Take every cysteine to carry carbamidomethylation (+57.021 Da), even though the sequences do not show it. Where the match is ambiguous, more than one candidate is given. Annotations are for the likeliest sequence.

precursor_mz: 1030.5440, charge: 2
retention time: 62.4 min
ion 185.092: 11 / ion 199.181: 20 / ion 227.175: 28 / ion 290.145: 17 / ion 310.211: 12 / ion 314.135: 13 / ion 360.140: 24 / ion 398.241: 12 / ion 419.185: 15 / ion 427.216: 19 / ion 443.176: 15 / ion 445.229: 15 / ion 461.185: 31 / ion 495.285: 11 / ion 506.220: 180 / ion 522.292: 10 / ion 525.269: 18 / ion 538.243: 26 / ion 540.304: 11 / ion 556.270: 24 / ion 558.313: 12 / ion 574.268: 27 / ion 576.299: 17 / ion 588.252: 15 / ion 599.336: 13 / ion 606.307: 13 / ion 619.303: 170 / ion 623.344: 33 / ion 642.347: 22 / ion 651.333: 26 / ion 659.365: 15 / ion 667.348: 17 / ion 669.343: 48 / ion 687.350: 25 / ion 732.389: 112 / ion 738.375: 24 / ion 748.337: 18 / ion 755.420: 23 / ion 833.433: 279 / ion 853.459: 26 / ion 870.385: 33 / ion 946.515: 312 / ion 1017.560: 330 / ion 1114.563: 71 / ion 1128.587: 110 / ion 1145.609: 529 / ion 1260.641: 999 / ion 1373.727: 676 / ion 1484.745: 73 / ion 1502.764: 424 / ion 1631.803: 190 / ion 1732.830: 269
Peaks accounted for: 199.181 a2, 227.175 b2, 290.145 y2, 310.211 b3-H2O, 360.140 int TEE, 419.185 y3, 445.229 int LTTE, 461.185 int TTEE, 506.220 y4, 540.304 b5-H2O, 558.313 b5, 619.303 y5, 669.343 b6-H2O, 687.350 b6, 732.389 y6, 833.433 y7, 946.515 y8, 1017.560 y9, 1114.563 b10, 1128.587 y10-NH3, 1145.609 y10, 1260.641 y11, 1373.727 y12, 1484.745 y13-H2O, 1502.764 y13, 1631.803 y14, 1732.830 y15
Top hit: LLTTEEIDQALTIISERD
ID confidence: 99%
Theoretical neutral mass: 2059.0685 Da | Precursor mass error: +2.4 ppm | Matched intensity: 91% | Backbone bonds with an ion: 15 of 17 | Source protein: Proteasome subunit alpha type (PPAR00522_LOCUS17007, A0A7S0VDM3) | Position in protein: 228-245 | Order not fixed by the main ion series: R17-D18

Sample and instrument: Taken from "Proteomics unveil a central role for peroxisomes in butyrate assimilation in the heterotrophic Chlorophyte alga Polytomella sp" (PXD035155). The biological material was derived from Polytomella sp. SAG 198.80. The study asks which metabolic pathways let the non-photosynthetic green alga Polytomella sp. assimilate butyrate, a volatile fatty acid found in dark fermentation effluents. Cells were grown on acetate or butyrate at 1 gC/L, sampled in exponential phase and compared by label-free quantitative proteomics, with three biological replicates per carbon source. Sample details: strain: SAG 198.80; material: cells; medium: HBP medium with butyrate (1 gC/L); time: exponential growth phase. Proteins were digested with trypsin. Spectrometer: Q Exactive HF.